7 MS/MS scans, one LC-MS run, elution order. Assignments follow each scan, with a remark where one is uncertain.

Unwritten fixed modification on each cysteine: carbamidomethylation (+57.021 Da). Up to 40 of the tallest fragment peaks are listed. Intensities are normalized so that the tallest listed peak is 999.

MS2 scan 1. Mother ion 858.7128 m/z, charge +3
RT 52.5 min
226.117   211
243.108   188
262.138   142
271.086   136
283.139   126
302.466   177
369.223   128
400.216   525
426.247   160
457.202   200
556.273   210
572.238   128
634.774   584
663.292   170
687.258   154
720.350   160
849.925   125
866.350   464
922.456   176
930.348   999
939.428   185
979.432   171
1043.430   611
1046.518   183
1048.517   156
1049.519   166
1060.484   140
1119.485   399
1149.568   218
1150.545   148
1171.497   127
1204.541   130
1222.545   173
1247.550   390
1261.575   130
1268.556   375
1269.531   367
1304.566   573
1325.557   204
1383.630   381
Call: KVGDPFSDGTDQGPQIDQDM(ox)YDK via the M+2 peak
Estimated probability: 90%
What each peak is: 262.138 -> y2 | 572.238 -> y4 | 687.258 -> y5 | 930.348 -> y7 | 1043.430 -> y8 | 1171.497 -> y9 | 1268.556 -> y10 | 634.774 -> y10²⁺ | 1325.557 -> y11 | 663.292 -> y11²⁺ | 400.216 -> b4 | 1119.485 -> b11 | 1247.550 -> b12 | 1304.566 -> b13 | 866.350 -> y7-CH4SO | 979.432 -> y8-CH4SO | 1204.541 -> y10-CH4SO | 1383.630 -> b14-H2O | 226.117 -> int. PQ | 283.139 -> int. QGP

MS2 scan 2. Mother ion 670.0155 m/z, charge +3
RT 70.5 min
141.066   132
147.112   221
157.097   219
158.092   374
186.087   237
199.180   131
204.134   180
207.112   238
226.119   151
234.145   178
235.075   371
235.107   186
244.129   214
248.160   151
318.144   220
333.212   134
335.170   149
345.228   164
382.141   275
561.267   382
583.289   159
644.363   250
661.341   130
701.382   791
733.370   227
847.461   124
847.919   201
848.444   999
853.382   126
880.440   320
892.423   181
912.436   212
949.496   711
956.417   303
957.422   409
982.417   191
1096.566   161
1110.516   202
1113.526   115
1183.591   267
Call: QSEIIAKDELFDDVSGLK via the M+1 peak
Estimated probability: 60%
Close rivals: something unlisted, 40%
What each peak is: 147.112 -> y1 | 733.370 -> y7 | 880.440 -> y8

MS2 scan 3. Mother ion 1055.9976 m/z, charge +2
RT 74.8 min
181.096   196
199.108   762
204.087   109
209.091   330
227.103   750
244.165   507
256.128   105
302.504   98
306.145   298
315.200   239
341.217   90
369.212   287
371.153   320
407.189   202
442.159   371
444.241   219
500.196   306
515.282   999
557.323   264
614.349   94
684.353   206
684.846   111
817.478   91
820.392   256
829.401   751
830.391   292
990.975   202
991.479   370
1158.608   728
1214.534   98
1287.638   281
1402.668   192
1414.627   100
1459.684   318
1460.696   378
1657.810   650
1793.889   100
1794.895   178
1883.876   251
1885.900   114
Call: EPPEPTGDEPEDFIIEAPK via the M+1 peak
Estimated probability: 99%
What each peak is: 244.165 -> y2 | 315.200 -> y3 | 444.241 -> y4 | 557.323 -> y5 | 817.478 -> y7 | 1158.608 -> y10 | 1287.638 -> y11 | 1402.668 -> y12 | 1459.684 -> y13 | 1657.810 -> y15 | 829.401 -> y15²⁺ | 1883.876 -> y17 | 990.975 -> y18²⁺ | 227.103 -> b2 | 820.392 -> y15-H2O²⁺ | 209.091 -> b2-H2O | 306.145 -> b3-H2O | 199.108 -> a2 | 256.128 -> int. PTG | 371.153 -> int. PTGD | 500.196 -> int. PTGDE | 991.479 -> y18²⁺+i | 1460.696 -> y13+i

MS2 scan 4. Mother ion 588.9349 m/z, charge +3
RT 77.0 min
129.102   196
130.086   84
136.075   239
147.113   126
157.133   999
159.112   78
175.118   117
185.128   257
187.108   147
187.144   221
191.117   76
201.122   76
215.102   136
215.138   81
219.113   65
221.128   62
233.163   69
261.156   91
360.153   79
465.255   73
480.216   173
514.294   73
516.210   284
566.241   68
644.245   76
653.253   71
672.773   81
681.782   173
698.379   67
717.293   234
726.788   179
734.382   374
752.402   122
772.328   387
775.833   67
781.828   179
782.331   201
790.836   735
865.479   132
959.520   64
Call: AIFASGSPFDPVNYGGK, carrying a calcium ion in place of two protons (+37.947 Da) at an undetermined site
Estimated probability: 40%
Close rivals: something unlisted, 60%
What each peak is: 147.113 -> y1 | 261.156 -> y3 | 734.382 -> y7 | 566.241 -> y10²⁺ | 681.782 -> y13²⁺ | 790.836 -> y15²⁺ | 185.128 -> b2 | 129.102 -> y1-H2O | 130.086 -> y1-NH3 | 187.108 -> y2-NH3 | 672.773 -> y13-H2O²⁺ | 781.828 -> y15-H2O²⁺ | 157.133 -> a2 | 191.117 -> int. FA-CO | 219.113 -> int. FA | 136.075 -> immonium Y | 782.331 -> y15-H2O²⁺+i

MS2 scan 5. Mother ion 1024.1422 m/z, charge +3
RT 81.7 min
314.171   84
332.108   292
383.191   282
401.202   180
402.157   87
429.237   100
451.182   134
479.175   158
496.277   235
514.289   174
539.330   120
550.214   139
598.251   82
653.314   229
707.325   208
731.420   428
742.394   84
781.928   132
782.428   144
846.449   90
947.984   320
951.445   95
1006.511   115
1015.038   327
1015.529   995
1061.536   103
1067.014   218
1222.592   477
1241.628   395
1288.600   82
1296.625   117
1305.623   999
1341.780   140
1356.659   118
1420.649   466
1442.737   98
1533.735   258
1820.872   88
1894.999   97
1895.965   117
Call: TDDFFPYSSDPHAFWTGYFSSRPTLK via the M+1 peak
Estimated probability: 60%
Close rivals: something unlisted, 40%
What each peak is: 1442.737 -> y12 | 947.984 -> y16²⁺ | 1222.592 -> y21²⁺ | 332.108 -> b3 | 479.175 -> b4 | 451.182 -> a4

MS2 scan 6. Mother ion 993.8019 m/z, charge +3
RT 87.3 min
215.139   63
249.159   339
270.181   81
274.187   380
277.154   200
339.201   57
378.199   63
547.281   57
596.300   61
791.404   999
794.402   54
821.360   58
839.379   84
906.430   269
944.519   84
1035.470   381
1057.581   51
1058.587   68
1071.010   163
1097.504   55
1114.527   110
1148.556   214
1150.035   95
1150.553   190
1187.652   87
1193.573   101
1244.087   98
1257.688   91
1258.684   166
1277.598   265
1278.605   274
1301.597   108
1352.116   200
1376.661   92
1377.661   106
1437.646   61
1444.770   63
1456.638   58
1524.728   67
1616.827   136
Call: YLTDTSASPLQQEFVEIEDPFASDVR, carrying a sodium ion in place of a proton (+21.982 Da) at an undetermined site
Estimated probability: 90%
What each peak is: 274.187 -> y2 | 547.281 -> y5 | 791.404 -> y7 | 906.430 -> y8 | 1035.470 -> y9 | 1148.556 -> y10 | 1277.598 -> y11 | 1376.661 -> y12 | 1071.010 -> y18²⁺ | 1114.527 -> y19²⁺ | 1150.035 -> y20²⁺ | 1193.573 -> y21²⁺ | 1244.087 -> y22²⁺ | 1301.597 -> y23²⁺ | 1352.116 -> y24²⁺ | 277.154 -> b2 | 378.199 -> b3 | 839.379 -> b8 | 1456.638 -> b13 | 821.360 -> b8-H2O | 249.159 -> a2 | 215.139 -> int. LT | 339.201 -> int. PLQ | 1278.605 -> y11+i | 1377.661 -> y12+i

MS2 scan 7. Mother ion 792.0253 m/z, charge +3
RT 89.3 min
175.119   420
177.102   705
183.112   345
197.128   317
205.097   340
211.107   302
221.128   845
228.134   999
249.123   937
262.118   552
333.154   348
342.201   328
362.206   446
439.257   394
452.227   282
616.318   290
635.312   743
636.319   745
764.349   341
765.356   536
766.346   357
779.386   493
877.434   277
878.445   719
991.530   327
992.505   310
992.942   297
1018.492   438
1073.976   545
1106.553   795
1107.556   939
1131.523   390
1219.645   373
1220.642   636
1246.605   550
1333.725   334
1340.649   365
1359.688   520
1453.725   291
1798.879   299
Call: LNYFTEDIGLNNYYFFFR with a potassium ion in place of a proton (+37.956 Da) (unlocalised)
Estimated probability: 40%
Close rivals: something unlisted, 60%
What each peak is: 175.119 -> y1 | 616.318 -> y4 | 779.386 -> y5 | 1340.649 -> y10 | 1453.725 -> y11 | 1073.976 -> y16²⁺ | 228.134 -> b2 | 452.227 -> y3-NH3 | 211.107 -> b2-NH3

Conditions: The sample under study is from Nasonia vitripennis. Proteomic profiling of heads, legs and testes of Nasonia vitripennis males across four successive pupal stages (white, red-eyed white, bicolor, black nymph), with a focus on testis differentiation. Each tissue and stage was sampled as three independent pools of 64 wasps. Digestion protease: trypsin. Instrument of acquisition: Q Exactive HF.